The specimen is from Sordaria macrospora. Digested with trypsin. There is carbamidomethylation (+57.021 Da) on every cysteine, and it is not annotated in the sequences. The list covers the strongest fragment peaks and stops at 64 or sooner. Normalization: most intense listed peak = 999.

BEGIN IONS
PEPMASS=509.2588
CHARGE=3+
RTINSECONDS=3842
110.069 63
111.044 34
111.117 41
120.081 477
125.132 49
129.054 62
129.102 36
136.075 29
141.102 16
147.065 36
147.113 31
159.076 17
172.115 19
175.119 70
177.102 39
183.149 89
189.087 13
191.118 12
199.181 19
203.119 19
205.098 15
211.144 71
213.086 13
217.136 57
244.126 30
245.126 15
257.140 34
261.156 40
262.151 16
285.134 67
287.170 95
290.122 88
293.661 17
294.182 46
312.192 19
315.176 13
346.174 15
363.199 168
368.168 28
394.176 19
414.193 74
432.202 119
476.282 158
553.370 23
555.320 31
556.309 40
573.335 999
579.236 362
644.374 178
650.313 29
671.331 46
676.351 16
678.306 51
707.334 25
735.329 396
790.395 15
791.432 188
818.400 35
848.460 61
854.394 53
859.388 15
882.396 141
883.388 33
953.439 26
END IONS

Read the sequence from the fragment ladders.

Precursor m/z 509.2588 at 3+ works out to 1524.755 Da neutral mass.

The y ladder begins at 19.018 (water plus a proton) and is read from the C-terminus:
y1 175.119: +156.101 = R
y2 262.151: +87.032 = S
y3 363.199: +101.048 = T
y4 476.282: +113.083 = L/I
y5 573.335: +97.053 = P
y6 644.374: +71.039 = A
y7 791.432: +147.058 = F
y8 848.460: +57.028 = G
Last y ion to MH+: 677.30 = residues left unassigned

b ions read from the N-terminal end; the starting point is a proton (1.007):
b2 285.134: +284.127 = a gap that could be F + H
b3 432.202: +147.068 = F
b4 579.236: +147.034 = M(+15.99)
b5 678.306: +99.070 = V
b6 735.329: +57.023 = G
b7 882.396: +147.067 = F
b8 953.439: +71.043 = A

From these steps alone: {284.127}FM[+15.9949]VGFAPLTSR. Read L as L or I.

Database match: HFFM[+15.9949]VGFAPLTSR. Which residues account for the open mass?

284.127 = HF (calculated 284.127)
Total: 1524.755 Da calculated, 1524.755 Da from the precursor.

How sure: 99%
What each peak is: immonium F 120.081, y1 175.119, internal GF-28 177.102, internal PL-28 183.149, internal TS 189.087, internal GF 205.098, internal PL 211.144, y2-17 245.126, a2 257.140, y2 262.151, b2 285.134, y5^2 287.170, b4^2 290.122, internal PLT-18 294.182, internal PLT 312.192, y3-17 346.174, y3 363.199, b6^2 368.168, internal FM[+15.9949]V 394.176, b3-18 414.193, b3 432.202, y4 476.282, y5-18 555.320, y5-17 556.309, y5 573.335, b4 579.236, y6 644.374, a5 650.313, b6-64 671.331, b5 678.306, a6 707.334, b6 735.329, y7 791.432, b7-64 818.400, y8 848.460, b7 882.396, b8 953.439